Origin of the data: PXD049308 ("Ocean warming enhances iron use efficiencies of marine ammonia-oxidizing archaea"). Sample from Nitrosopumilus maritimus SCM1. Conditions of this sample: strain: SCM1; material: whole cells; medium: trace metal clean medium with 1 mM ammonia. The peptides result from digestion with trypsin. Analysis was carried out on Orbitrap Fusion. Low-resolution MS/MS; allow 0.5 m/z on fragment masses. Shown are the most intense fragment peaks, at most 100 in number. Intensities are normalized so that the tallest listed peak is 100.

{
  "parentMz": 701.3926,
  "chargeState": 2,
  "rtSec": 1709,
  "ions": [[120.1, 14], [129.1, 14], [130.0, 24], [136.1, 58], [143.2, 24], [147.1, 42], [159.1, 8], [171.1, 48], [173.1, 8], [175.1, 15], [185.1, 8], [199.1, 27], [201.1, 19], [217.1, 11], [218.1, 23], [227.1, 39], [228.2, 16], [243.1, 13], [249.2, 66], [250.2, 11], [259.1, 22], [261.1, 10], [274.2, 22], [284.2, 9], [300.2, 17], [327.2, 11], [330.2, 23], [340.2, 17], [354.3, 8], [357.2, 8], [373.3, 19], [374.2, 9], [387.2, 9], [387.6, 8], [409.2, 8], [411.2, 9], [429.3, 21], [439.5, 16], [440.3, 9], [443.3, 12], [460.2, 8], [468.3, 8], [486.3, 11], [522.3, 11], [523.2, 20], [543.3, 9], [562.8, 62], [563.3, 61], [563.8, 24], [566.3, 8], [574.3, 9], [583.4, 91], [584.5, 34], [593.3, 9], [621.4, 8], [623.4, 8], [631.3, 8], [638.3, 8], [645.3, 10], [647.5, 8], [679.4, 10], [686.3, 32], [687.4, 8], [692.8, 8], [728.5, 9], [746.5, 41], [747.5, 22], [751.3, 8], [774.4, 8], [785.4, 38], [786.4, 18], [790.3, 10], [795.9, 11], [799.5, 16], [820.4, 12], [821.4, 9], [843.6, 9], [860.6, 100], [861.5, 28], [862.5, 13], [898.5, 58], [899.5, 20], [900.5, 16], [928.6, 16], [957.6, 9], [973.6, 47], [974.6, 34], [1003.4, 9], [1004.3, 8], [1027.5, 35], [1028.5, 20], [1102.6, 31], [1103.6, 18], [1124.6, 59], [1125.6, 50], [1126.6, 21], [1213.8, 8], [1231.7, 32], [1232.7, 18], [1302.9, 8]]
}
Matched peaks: y7 = 860.6, y5 = 583.4, imm Y = 136.1, b8-H2O = 898.5, b2 = 171.1, y8 = 973.6, y6 = 746.5, y8 13C = 974.6, y5 13C = 584.5, y10 = 1231.7, y9 = 1102.6, y7 13C = 861.5, a2 = 143.2, y2 = 274.2, y6 13C = 747.5, b4 = 429.3, y10 13C = 1232.7, y9 13C = 1103.6, b3 = 300.2, y1 = 175.1, y4 = 486.3, y3 = 387.2, b4-H2O = 411.2, y11 = 1302.9, y5-NH3 = 566.3, b6-H2O = 638.3, y4-H2O = 468.3
Best hit: VAEELNYPVIVR
P(correct): 0.99
Modified residues: none | Matched intensity: 39% | From protein: Carbamoyl phosphate synthase arginine-specific large chain (Nmar_1085, A9A4K3) | Species: Nitrosopumilus maritimus | Measured neutral mass: 1400.771 Da